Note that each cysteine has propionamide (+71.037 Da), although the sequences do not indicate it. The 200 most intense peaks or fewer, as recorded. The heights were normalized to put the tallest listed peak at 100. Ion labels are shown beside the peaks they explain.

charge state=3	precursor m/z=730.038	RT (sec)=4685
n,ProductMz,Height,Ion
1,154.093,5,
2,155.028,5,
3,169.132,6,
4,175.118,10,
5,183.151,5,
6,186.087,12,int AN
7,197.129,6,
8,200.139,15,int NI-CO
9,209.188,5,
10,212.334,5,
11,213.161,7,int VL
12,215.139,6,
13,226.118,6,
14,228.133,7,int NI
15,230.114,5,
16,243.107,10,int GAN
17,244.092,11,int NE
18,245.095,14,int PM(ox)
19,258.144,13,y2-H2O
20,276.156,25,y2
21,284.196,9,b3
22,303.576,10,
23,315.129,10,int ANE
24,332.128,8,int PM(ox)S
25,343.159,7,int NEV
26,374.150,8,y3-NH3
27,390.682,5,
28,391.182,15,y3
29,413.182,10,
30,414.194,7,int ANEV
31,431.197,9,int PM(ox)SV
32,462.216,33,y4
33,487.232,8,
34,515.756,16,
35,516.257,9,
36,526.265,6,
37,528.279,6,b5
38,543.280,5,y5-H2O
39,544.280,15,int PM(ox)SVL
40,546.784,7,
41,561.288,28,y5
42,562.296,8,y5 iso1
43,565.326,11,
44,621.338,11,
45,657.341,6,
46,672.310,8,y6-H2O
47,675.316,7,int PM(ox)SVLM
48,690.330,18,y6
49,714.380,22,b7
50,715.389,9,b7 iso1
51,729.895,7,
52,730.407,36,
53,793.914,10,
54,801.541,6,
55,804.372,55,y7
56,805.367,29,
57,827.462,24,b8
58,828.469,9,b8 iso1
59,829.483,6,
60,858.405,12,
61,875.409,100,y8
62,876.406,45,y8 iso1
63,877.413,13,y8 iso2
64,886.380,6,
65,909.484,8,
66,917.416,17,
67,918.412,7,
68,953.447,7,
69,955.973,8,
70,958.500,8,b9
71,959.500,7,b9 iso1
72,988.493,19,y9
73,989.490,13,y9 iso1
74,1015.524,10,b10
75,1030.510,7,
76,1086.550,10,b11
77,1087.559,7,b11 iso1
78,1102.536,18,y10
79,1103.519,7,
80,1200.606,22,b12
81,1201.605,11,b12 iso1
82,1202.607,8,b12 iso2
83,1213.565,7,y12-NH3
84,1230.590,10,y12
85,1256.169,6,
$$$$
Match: LGIPM(ox)SVLMGANIANEVADEK
Est. probability: 99%
Modified residues: oxidation on M5; Calculated monoisotopic mass: 2187.0915 Da; Matched intensity: 69%; Cleavages seen: 15 of 20; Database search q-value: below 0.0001; Species: Bos taurus; Observed mass: 2187.092 Da; Order taken from the database: L1-I3, P4-M5, S6-V7, E20-K21

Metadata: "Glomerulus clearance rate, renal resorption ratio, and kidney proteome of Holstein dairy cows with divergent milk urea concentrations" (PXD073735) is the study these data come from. This sample is of Bos taurus origin. Sample conditions: strain: German Holstein; material: kidney cortex and medulla; medium: total mixed ration, 15% crude protein. The proteins had been digested by trypsin. Data were collected on Q Exactive HF.